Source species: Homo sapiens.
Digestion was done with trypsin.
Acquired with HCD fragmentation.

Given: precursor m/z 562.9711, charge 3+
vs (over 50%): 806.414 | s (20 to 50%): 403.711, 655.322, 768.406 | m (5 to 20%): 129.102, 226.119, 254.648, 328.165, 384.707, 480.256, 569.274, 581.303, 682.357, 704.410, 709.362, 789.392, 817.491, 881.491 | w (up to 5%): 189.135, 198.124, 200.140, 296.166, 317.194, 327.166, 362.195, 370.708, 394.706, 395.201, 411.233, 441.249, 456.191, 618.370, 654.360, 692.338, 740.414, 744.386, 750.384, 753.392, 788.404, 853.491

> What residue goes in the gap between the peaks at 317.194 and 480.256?
Observed difference: 163.062. Matching residue: tyrosine (Y). Residue mass: 163.063.

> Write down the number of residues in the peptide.
16 amino acid residues.

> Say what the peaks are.
| m/z | ion |
|---|---|
| 189.135 | y1 |
| 198.124 | int. PQ-CO |
| 200.140 | b2 |
| 226.119 | int. PQ |
| 254.648 | b6(2+) |
| 317.194 | y3 |
| 327.166 | int. PQT |
| 328.165 | b7(2+) |
| 384.707 | b8(2+) |
| 394.706 | y7-H2O(2+) |
| 395.201 | y7-NH3(2+) |
| 403.711 | y7(2+) |
| 411.233 | b5 |
| 441.249 | b9(2+) |
| 456.191 | int. PGGPM[Oxidation] |
| 480.256 | y4 |
| 569.274 | int. PGGPM[Oxidation]L |
| 581.303 | y5 |
| 655.322 | b7 |
| 692.338 | y6-NH3 |
| 704.410 | b8-CH4SO |
| 709.362 | y6 |
| 740.414 | a8 |
| 744.386 | y14(2+) |
| 768.406 | b8 |
| 788.404 | y7-H2O |
| 789.392 | y7-NH3 |
| 806.414 | y7 |
| 817.491 | b9-CH4SO |
| 853.491 | a9 |
| 881.491 | b9 |

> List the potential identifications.
KAPGGPM[Oxidation]LLPQTYGAR[Methyl], 99%

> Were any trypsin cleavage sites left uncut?
1, located after K1.

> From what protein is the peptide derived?
Spliceosome associated factor 3, U4/U6 recycling protein (SART3, Q15020), residues 891 to 906.